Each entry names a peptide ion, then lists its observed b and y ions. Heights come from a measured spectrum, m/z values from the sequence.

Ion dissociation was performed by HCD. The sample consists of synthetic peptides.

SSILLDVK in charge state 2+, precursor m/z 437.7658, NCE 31
787.492/9.3 y7
700.460/49.9 y6
587.376/100.0 y5
474.292/51.1 y4
401.239/3.0 b4
361.208/19.2 y3
350.734/4.8 y6^2
288.155/10.6 b3
246.181/59.7 y2
175.071/32.4 b2
147.113/20.0 y1

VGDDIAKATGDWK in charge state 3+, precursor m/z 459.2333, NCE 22
876.457/1.4 y8
805.420/1.4 y7
677.325/3.2 y6
638.812/100.0 y12^2
615.293/0.5 b12^2
610.301/18.4 y11^2
606.288/0.8 y5
571.272/0.5 b6
552.788/4.9 y10^2
522.254/5.4 b11^2
505.241/0.6 y4
495.274/3.3 y9^2
438.732/2.5 y8^2
436.230/0.5 b9^2
403.214/0.5 y7^2
387.151/2.0 b4
333.192/17.0 y2
272.124/1.6 b3
157.097/4.5 b2
147.113/1.3 y1

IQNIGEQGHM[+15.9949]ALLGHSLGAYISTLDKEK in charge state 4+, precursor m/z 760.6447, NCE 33
1424.763/17.9 y13
1337.731/12.6 y12
1286.147/9.2 y24^2
1224.647/36.1 y11
1167.626/8.7 y10
1129.086/6.8 y21^2
1096.589/21.1 y9
1032.046/8.5 y19^2
972.491/8.6 b19^2
965.155/5.5 b27^3
958.528/10.8 y18^2
933.476/57.7 y26^3
922.141/6.3 b26^3
895.462/18.7 y25^3
866.467/9.3 y16^2
857.767/37.7 y24^3
851.920/9.8 b16^2
840.421/4.1 b8
820.441/58.9 y7
809.925/10.0 y15^2
803.406/6.5 b23^3
783.400/5.2 b7
781.415/11.5 y14^2
733.409/19.5 y6
711.364/3.7 b13^2
688.366/9.4 y19^3
648.663/4.2 b19^3
632.361/10.3 y5
548.798/3.7 y9^2
519.277/16.4 y4
469.277/9.6 b4
467.266/3.6 y8^2
410.724/4.5 y7^2
404.250/28.5 y3
356.193/56.1 b3
276.155/9.6 y2
242.150/100.0 b2
147.113/15.1 y1

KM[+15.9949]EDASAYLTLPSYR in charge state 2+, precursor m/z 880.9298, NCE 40
1485.722/28.5 y13
1356.679/27.1 y12
1241.652/47.6 y11
1170.615/44.9 y10
1083.583/37.4 y9
1012.546/44.0 y8
849.483/38.8 y7
736.399/48.2 y6
635.351/25.7 y5
522.267/100.0 y4
175.119/96.0 y1

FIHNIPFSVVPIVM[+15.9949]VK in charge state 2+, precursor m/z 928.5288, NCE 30
1458.839/11.2 y13
1344.796/4.7 y12
1231.712/100.0 y11
1154.636/15.6 b10
1055.567/3.4 b9
987.591/4.0 y9
801.490/9.7 y7
798.453/18.0 y14^2
702.422/62.0 y6
626.348/14.4 b11^2
625.346/87.9 b5
616.360/3.2 y11^2
512.262/94.5 b4
492.285/8.7 y4
398.219/37.2 b3
393.217/2.9 y3
246.181/3.7 y2
147.113/3.5 y1

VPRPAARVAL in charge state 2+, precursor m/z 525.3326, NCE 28
697.436/100.0 y7
475.798/26.3 y9^2
459.785/23.2 b9^2
427.272/23.9 y8^2
374.732/29.0 b7^2
353.230/46.5 b3
203.139/19.0 y2
197.128/8.1 b2
132.102/27.0 y1